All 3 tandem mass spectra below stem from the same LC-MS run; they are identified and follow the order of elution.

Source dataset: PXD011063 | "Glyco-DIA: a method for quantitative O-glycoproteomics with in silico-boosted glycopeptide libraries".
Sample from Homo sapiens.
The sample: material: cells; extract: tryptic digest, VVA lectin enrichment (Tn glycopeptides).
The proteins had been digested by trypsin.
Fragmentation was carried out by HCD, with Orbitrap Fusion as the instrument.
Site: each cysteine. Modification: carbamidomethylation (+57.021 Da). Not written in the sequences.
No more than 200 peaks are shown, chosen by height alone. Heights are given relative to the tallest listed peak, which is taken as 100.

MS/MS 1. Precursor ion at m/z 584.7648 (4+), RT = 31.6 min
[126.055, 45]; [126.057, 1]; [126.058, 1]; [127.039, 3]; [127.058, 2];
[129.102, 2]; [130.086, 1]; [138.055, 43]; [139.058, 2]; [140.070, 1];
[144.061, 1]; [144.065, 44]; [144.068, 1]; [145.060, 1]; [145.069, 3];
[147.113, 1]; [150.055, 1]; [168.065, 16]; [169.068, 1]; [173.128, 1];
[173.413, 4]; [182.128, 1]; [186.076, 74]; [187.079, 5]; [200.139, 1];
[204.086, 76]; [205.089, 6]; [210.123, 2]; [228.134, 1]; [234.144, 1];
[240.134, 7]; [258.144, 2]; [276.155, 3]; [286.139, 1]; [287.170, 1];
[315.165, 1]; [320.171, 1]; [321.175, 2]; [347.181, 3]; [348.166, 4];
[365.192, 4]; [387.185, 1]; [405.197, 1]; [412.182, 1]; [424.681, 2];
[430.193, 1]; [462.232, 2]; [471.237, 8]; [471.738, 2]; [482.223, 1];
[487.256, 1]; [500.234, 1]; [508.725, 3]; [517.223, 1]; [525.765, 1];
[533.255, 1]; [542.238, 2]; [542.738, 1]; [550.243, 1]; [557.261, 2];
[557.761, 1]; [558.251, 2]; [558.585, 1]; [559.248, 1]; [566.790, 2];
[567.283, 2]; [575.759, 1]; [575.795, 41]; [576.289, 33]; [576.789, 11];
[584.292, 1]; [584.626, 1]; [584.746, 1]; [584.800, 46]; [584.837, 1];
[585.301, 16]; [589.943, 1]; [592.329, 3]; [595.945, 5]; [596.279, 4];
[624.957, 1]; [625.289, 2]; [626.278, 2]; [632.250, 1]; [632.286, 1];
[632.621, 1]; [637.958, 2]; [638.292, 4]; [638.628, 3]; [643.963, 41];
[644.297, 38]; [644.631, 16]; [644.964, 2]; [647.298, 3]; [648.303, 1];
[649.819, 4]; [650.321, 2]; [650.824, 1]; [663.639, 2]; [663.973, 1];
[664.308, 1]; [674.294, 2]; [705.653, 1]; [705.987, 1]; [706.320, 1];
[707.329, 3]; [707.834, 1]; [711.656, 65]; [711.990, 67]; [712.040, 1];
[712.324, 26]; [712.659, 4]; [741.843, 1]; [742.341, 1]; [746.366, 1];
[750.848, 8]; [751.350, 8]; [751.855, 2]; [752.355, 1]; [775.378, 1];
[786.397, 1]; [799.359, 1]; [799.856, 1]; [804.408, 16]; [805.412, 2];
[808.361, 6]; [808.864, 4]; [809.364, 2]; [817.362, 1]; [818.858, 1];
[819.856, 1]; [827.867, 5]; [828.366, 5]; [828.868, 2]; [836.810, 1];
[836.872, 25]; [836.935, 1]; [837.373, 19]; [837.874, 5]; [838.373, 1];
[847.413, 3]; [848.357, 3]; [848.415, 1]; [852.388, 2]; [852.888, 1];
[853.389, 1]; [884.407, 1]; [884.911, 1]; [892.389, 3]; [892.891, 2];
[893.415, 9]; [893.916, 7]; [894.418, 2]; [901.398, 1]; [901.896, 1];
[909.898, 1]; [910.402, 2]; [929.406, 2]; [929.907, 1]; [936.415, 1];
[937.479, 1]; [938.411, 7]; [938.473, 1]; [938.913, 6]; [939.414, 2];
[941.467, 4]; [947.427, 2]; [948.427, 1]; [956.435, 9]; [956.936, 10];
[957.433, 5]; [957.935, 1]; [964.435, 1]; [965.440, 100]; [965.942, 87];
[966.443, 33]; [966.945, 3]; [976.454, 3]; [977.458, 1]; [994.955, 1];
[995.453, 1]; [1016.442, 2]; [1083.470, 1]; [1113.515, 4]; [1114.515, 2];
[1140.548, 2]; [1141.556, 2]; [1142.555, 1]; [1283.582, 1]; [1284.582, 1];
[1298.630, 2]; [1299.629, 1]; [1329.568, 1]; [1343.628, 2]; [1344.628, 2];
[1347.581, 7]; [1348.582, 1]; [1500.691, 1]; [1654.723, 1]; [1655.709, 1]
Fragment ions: 129.102 [y1-H2O], 138.055 [oxonium HexNAc fragment], 139.058 [oxonium HexNAc fragment isotope], 144.065 [oxonium HexNAc fragment], 145.069 [oxonium HexNAc fragment isotope], 147.113 [y1], 168.065 [oxonium HexNAc-2H2O], 169.068 [oxonium HexNAc-2H2O isotope], 186.076 [oxonium HexNAc-H2O], 187.079 [oxonium HexNAc-H2O isotope], 204.086 [oxonium HexNAc], 205.089 [oxonium HexNAc isotope], 240.134 [b3-H2O], 258.144 [b3], 276.155 [y2], 286.139 [int(LGD)], 287.170 [a4], 315.165 [b4], 387.185 [y3-H2O], 412.182 [b5-H2O], 430.193 [b5], 542.238 [b11^2+], 542.738 [b11^2+ isotope], 557.261 [y9^2+], 557.761 [y9^2+ isotope], 558.251 [y15^3+], 558.585 [y15^3+ isotope], 595.945 [y16^3+], 596.279 [y16^3+ isotope], 632.250 [b7], 643.963 [Y0^3+], 644.297 [Y0^3+ isotope], 644.631 [Y0^3+ 2nd isotope], 644.964 [Y0^3+ 3rd isotope], 647.298 [y5], 648.303 [y5 isotope], 649.819 [y11^2+], 650.321 [y11^2+ isotope], 650.824 [y11^2+ 2nd isotope], 707.329 [y12^2+], 707.834 [y12^2+ isotope], 711.656 [Y1^3+], 711.990 [Y1^3+ isotope], 712.324 [Y1^3+ 2nd isotope], 712.659 [Y1^3+ 3rd isotope], 742.341 [y13-NH3^2+], 746.366 [y6], 750.848 [y13^2+], 751.350 [y13^2+ isotope], 751.855 [y13^2+ 2nd isotope], 752.355 [y13^2+ 3rd isotope], 799.856 [y14-NH3^2+], 808.361 [y14^2+], 808.864 [y14^2+ isotope], 809.364 [y14^2+ 2nd isotope], 827.867 [b16^2+], 828.366 [b16^2+ isotope], 828.868 [b16^2+ 2nd isotope], 836.872 [y15^2+], 837.373 [y15^2+ isotope], 837.874 [y15^2+ 2nd isotope], 838.373 [y15^2+ 3rd isotope], 847.413 [y7], 848.415 [y7 isotope], 892.389 [b17^2+], 892.891 [b17^2+ isotope], 893.415 [y16^2+], 893.916 [y16^2+ isotope], 894.418 [y16^2+ 2nd isotope], 936.415 [b10-H2O], 965.440 [Y0^2+], 965.942 [Y0^2+ isotope], 966.443 [Y0^2+ 2nd isotope], 966.945 [Y0^2+ 3rd isotope], 976.454 [y8], 977.458 [y8 isotope], 1083.470 [b11], 1113.515 [y9], 1114.515 [y9 isotope], 1283.582 [b13], 1284.582 [b13 isotope], 1298.630 [y11], 1299.629 [y11 isotope], 1654.723 [b16]
Candidates, best first:
* GSLGDSDGKHETVNQEEK and O-linked sugar of composition HexNAc2 (+406.159 Da), position not fixed by the fragments - 90%

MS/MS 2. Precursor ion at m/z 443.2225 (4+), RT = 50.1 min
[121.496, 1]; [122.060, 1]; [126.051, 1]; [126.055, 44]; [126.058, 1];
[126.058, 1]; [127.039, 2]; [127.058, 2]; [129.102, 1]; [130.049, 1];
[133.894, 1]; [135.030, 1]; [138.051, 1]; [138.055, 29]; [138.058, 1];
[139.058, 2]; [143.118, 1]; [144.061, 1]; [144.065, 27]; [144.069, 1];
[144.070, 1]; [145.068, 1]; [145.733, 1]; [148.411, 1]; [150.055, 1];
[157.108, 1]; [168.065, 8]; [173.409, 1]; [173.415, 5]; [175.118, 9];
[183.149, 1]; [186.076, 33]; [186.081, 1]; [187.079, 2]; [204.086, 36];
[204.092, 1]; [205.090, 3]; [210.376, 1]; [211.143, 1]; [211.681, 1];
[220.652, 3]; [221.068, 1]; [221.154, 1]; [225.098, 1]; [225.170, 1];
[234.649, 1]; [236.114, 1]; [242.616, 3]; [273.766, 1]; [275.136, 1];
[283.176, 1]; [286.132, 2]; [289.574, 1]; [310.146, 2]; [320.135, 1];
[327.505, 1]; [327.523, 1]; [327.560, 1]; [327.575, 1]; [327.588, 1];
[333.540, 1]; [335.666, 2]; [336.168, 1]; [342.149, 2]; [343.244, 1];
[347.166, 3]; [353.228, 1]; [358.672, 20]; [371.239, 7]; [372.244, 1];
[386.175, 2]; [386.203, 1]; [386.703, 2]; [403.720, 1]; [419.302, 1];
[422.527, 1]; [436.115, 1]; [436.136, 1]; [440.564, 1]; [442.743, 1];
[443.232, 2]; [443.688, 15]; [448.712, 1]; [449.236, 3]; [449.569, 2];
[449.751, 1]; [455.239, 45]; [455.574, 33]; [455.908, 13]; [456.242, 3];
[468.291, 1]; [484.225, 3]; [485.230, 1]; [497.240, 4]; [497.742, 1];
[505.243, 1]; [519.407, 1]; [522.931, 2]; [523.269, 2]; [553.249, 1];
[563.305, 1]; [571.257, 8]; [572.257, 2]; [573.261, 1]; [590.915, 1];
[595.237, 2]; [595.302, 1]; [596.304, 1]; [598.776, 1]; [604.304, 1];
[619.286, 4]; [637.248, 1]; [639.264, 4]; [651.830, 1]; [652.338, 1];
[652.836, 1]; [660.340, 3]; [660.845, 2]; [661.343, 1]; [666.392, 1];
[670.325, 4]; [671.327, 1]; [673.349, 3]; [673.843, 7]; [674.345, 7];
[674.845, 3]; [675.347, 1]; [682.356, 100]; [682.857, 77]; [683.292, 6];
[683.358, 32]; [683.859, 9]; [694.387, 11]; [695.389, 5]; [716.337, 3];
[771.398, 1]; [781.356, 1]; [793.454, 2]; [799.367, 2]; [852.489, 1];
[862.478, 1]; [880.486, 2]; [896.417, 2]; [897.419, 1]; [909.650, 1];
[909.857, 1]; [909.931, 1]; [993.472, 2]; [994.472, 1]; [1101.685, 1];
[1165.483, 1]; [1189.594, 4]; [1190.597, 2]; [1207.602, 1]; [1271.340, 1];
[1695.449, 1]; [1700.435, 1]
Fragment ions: 138.055 [oxonium HexNAc fragment], 139.058 [oxonium HexNAc fragment isotope], 144.065 [oxonium HexNAc fragment], 145.068 [oxonium HexNAc fragment isotope], 157.108 [y1-H2O], 168.065 [oxonium HexNAc-2H2O], 175.118 [y1], 186.076 [oxonium HexNAc-H2O], 187.079 [oxonium HexNAc-H2O isotope], 204.086 [oxonium HexNAc], 205.090 [oxonium HexNAc isotope], 225.098 [int(SH)], 242.616 [y4^2+], 286.132 [y5^2+], 335.666 [y6^2+], 336.168 [y6^2+ isotope], 347.166 [y3], 371.239 [b3], 372.244 [b3 isotope], 455.239 [Y0^3+], 455.574 [Y0^3+ isotope], 455.908 [Y0^3+ 2nd isotope], 456.242 [Y0^3+ 3rd isotope], 484.225 [y4], 485.230 [y4 isotope], 497.240 [y9^2+], 497.742 [y9^2+ isotope], 522.931 [Y1^3+], 523.269 [Y1^3+ isotope], 571.257 [y5], 572.257 [y5 isotope], 573.261 [y5 2nd isotope], 666.392 [a6], 670.325 [y6], 671.327 [y6 isotope], 682.356 [Y0^2+], 682.857 [Y0^2+ isotope], 683.358 [Y0^2+ 2nd isotope], 683.859 [Y0^2+ 3rd isotope], 694.387 [b6], 695.389 [b6 isotope], 793.454 [b7], 799.367 [y7], 852.489 [a8], 880.486 [b8], 896.417 [y8], 897.419 [y8 isotope], 993.472 [y9], 994.472 [y9 isotope], 1189.594 [b11], 1190.597 [b11 isotope]
Candidates, best first:
* RLTPPEVSHGDR with O-linked sugar of composition HexNAc2 (+406.159 Da) (unlocalised) - 90%

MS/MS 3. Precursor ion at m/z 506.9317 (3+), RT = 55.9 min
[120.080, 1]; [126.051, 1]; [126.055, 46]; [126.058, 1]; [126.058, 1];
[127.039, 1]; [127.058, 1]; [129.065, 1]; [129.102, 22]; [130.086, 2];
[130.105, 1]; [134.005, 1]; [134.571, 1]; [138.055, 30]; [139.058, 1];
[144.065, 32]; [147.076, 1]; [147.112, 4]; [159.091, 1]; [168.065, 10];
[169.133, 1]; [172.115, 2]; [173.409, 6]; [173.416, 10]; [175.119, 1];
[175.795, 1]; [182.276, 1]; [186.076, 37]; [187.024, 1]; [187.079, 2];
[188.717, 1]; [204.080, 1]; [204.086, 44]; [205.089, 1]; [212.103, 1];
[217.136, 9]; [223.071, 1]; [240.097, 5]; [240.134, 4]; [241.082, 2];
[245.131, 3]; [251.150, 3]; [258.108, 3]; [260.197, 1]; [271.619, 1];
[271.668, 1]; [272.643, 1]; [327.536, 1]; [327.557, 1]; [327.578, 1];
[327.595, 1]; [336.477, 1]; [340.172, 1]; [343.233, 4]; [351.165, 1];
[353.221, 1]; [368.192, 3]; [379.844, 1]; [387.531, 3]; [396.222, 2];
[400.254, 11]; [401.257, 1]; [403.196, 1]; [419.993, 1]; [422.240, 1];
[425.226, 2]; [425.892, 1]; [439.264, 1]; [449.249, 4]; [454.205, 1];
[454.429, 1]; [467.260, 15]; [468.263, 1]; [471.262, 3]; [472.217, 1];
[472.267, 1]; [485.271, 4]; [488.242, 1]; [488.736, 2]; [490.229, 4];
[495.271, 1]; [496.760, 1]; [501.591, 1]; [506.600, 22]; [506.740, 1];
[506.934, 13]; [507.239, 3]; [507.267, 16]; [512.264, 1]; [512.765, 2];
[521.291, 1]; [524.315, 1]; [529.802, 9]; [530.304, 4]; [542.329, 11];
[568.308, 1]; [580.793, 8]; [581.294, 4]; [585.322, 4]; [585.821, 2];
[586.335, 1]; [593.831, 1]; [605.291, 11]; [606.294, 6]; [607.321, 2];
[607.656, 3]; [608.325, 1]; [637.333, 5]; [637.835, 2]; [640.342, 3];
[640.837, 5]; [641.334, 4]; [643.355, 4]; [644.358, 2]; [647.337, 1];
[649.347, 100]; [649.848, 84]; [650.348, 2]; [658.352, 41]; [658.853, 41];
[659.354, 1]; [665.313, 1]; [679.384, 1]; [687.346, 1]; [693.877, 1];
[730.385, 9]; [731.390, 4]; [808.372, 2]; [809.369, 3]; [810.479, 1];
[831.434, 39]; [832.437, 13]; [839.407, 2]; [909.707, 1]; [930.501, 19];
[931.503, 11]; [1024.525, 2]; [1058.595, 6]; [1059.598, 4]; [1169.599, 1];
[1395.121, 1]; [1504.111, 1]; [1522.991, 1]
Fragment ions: 129.102 [y1-H2O], 130.086 [y1-NH3], 130.105 [y1-H2O isotope], 138.055 [oxonium HexNAc fragment], 139.058 [oxonium HexNAc fragment isotope], 144.065 [oxonium HexNAc fragment], 147.112 [y1], 168.065 [oxonium HexNAc-2H2O], 186.076 [oxonium HexNAc-H2O], 187.079 [oxonium HexNAc-H2O isotope], 204.086 [oxonium HexNAc], 205.089 [oxonium HexNAc isotope], 240.097 [b2-H2O], 241.082 [b2-NH3], 258.108 [b2], 343.233 [y3], 368.192 [b3-H2O], 396.222 [y11^3+], 400.254 [y4], 401.257 [y4 isotope], 467.260 [b4-H2O], 468.263 [b4-H2O isotope], 485.271 [b4], 529.802 [y10^2+], 530.304 [y10^2+ isotope], 568.308 [b5-H2O], 585.322 [y11-NH3^2+], 585.821 [y11-NH3^2+ isotope], 643.355 [y6], 644.358 [y6 isotope], 658.352 [Y0^2+], 658.853 [Y0^2+ isotope], 659.354 [Y0^2+ 2nd isotope], 831.434 [y8], 832.437 [y8 isotope], 930.501 [y9], 931.503 [y9 isotope], 1058.595 [y10], 1059.598 [y10 isotope]
Candidates, best first:
* EQKVTSGWGPVK and O-linked sugar of composition HexNAc1 (+203.079 Da), position not fixed by the fragments - 90%